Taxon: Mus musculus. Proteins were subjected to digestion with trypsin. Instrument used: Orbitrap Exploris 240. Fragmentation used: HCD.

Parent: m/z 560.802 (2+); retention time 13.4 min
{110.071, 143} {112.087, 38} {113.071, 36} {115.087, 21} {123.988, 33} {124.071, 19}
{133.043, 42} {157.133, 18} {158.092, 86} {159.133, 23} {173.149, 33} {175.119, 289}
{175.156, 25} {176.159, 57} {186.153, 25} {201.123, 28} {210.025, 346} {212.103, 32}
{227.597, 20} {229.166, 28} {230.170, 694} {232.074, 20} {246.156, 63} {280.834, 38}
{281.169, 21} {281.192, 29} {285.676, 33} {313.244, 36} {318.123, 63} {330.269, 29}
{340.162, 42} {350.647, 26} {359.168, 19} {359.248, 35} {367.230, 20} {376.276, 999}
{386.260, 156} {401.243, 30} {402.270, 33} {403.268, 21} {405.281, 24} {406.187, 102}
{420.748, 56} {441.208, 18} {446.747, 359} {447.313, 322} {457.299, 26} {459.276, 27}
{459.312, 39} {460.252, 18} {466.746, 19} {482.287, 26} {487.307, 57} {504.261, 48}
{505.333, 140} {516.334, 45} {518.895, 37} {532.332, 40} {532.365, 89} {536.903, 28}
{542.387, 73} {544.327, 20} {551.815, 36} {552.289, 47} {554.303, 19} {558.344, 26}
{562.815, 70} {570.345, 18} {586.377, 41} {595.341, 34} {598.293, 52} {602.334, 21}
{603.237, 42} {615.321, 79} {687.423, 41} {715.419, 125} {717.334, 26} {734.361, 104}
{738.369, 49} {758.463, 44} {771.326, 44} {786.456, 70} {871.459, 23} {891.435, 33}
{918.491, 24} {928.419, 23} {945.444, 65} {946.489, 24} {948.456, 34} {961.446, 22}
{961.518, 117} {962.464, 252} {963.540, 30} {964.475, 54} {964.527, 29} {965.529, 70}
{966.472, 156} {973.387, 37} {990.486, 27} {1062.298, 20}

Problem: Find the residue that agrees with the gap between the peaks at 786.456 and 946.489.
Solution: The peaks are 160.033 apart, matching cysteine (C) with carbamidomethylation with residue mass 160.031.

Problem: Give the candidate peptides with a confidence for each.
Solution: IDK[+229.1629]EAC[+57.0215]R
Confidence: secure

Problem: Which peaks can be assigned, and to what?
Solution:
175.119	y1
406.187	y3
446.747	y5(2+)
504.261	y6(2+)
586.377	b3
715.419	b4
786.456	b5
946.489	b6
158.092	y1-17
318.123	y2-17
990.486	y6-17
201.123	a2
687.423	a4
758.463	a5
918.491	a6
552.289	prec-17(2+)
112.087	immonium R-17
133.043	immonium C(cam)
230.170	intact tag

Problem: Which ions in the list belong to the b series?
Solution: b3, b4, b5 and b6.